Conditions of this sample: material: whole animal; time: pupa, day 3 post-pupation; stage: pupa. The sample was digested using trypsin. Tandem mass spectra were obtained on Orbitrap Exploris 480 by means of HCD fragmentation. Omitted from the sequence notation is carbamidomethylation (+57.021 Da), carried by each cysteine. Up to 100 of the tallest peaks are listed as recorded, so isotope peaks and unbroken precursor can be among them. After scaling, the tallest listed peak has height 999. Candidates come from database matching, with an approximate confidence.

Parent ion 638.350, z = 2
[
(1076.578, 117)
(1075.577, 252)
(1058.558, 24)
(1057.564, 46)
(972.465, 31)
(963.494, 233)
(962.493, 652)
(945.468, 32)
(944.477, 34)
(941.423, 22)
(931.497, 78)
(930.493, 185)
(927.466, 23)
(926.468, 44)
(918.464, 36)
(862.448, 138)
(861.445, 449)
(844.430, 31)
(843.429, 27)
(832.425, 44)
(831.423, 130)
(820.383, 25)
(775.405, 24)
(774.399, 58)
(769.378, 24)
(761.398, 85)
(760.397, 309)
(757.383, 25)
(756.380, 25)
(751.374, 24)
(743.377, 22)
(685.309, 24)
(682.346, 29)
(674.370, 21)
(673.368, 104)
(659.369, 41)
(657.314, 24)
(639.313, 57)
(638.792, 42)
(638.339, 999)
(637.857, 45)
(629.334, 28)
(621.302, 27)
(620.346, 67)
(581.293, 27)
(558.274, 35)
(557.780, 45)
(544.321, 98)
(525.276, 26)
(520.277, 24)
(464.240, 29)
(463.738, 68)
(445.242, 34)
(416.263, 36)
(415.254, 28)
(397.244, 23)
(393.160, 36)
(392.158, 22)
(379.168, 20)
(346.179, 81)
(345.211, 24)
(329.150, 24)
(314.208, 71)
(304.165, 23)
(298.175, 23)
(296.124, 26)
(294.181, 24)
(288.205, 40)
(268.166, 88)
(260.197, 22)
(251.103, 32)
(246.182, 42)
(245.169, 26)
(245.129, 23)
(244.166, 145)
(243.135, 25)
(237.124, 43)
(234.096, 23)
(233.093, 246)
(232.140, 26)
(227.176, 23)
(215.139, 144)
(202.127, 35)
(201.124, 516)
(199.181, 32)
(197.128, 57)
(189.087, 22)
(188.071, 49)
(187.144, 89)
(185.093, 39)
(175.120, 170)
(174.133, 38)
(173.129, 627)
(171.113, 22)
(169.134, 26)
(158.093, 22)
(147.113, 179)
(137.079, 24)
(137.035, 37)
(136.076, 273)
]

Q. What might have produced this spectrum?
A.
  SLLTTSEQQLR, near certain

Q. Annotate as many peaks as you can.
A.
y8	962.493
a2	173.129
b2	201.124
y7	861.445
y6	760.397
y9	1075.577
y8+i	963.494
y1	175.120
int LT	215.139
y7+i	862.448
y9+i	1076.578
y5	673.368
y4	544.321
int LT-28	187.144
y6+i	761.398
b3	314.208
int LT-18	197.128
y9-18	1057.564
y2	288.205
a2+i	174.133
y3	416.263
b2+i	202.127
y8-18	944.477
y8-17	945.468
int LL-28	199.181
b4	415.254
y7-18	843.429
y9-18+i	1058.558
int LL	227.176
b4-18	397.244
int TS	189.087
y1-17	158.093
y6-17	743.377
y5+i	674.370

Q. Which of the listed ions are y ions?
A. y1, y2, y3, y4, y5, y6, y7, y8 and y9.

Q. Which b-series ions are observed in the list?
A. b2, b3 and b4.

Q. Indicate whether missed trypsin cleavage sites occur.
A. There are none.